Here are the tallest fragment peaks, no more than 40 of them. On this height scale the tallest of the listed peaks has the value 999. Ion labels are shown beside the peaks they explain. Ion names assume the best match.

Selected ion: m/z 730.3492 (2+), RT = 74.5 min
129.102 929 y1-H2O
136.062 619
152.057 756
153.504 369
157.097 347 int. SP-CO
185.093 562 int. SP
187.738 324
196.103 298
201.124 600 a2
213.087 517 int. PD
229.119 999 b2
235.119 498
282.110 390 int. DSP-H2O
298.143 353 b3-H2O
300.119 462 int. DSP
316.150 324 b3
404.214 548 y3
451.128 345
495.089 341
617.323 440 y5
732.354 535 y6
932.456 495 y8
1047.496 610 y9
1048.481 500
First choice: IDSPDSLDNVQEK (prob. 99%)
Modifications: none
Molecular formula: C60H98N16O26
Backbone bonds with an ion: 7 of 12
Observed mass: 1458.684 Da

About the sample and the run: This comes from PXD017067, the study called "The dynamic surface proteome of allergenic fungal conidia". Live conidia washed in ammonium bicarbonate, shaved with trypsin for 5 min, filtered and dried; secreted proteins purified by C4 SPE and digested. Nano-RSLC C18 reversed-phase, Q Exactive Plus/HF, positive mode, Top10 DDA with HCD. Sample conditions: strain: CEA10; material: resting conidia. The protease here was trypsin.